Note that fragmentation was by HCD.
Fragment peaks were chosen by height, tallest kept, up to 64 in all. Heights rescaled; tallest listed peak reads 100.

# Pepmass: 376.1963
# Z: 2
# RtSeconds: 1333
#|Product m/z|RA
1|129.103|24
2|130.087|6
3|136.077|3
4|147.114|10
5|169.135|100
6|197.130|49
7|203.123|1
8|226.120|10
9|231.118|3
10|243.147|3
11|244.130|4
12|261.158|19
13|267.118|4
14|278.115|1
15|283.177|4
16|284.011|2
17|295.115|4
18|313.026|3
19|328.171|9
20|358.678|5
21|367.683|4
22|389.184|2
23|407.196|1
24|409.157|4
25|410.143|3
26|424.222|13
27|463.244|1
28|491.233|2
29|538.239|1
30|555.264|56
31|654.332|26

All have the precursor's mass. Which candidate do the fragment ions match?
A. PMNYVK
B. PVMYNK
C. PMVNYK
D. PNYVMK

Selected: B, PVMYNK. For the b and y ions, the match counts are 2 for A, 8 for B, 4 for C and 2 for D.

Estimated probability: 0.99
Annotated peaks: y1-H2O = 129.103; y1-NH3 = 130.087; Imm-Y = 136.077; y1 = 147.114; a2 = 169.135; b2 = 197.130; internal VM-CO = 203.123; internal VM = 231.118; y2-H2O = 243.147; y2-NH3 = 244.130; y2 = 261.158; internal MY-CO = 267.118; internal YN = 278.115; internal MY = 295.115; b3 = 328.171; parent-NH3++ = 367.683; y3-NH3 = 407.196; internal MYN = 409.157; y3 = 424.222; a4 = 463.244; b4 = 491.233; y4-NH3 = 538.239; y4 = 555.264; y5 = 654.332